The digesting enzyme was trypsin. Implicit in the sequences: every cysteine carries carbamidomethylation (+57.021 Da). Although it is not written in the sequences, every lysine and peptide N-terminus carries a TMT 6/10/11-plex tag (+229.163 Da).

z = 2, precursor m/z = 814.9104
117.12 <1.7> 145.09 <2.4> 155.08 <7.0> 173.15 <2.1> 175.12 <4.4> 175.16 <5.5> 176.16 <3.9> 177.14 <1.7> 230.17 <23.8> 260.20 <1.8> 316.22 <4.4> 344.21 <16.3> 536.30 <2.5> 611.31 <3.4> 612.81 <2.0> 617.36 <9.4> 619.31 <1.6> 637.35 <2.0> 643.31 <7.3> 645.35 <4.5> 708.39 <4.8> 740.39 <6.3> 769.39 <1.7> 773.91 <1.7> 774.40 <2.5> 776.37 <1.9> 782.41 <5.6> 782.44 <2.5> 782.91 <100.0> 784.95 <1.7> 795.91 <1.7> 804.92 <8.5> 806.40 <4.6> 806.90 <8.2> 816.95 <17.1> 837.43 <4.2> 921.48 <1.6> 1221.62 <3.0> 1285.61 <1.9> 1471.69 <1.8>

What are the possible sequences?
NPGFM[Oxidation]EATCK
Chance of being right: 99%

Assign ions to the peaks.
[(230.17, "intact tag"), (316.22, "a1"), (344.21, "b1"), (536.30, "y2"), (611.31, "y9-CH4SO 2+"), (617.36, "a4"), (637.35, "y3"), (643.31, "y9 2+"), (645.35, "b4"), (708.39, "y4"), (782.91, "p-CH4SO 2+"), (806.40, "p-NH3 2+"), (806.90, "p-NH3 2+ isotope"), (837.43, "y5"), (1285.61, "y9")]